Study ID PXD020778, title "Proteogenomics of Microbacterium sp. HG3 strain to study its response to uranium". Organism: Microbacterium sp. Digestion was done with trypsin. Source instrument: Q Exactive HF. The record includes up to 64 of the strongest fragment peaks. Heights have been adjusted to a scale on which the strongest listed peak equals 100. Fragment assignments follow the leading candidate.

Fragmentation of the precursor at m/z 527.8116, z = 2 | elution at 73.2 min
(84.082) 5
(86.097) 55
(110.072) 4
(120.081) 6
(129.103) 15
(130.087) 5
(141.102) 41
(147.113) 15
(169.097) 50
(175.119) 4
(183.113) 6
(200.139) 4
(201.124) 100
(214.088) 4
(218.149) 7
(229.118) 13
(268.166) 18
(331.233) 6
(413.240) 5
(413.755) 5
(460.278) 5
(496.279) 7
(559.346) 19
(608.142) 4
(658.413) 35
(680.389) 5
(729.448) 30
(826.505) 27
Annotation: {"147.113": "y1+", "218.149": "y2+", "331.233": "y3+", "460.278": "y4+", "559.346": "y5+", "658.413": "y6+", "729.448": "y7+", "826.505": "y8+", "413.755": "y8++", "229.118": "b2+", "496.279": "b5+", "129.103": "y1-H2O+", "130.087": "y1-NH3+", "200.139": "y2-H2O+", "201.124": "a2+", "141.102": "int PA-CO", "169.097": "int PA", "268.166": "int PAV", "413.240": "int VELA", "84.082": "imm. K-NH3", "86.097": "imm. L/I"}
Likeliest peptide: DLPAVVELAK
Probability correct: 99%
Molecular formula: C48H83N11O15
Error: +1.5 ppm
Intensity explained: 93%
Bonds covered: 8 of 9
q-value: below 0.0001
Measured neutral mass: 1053.609 Da
Stretches of unproven order: D1-L2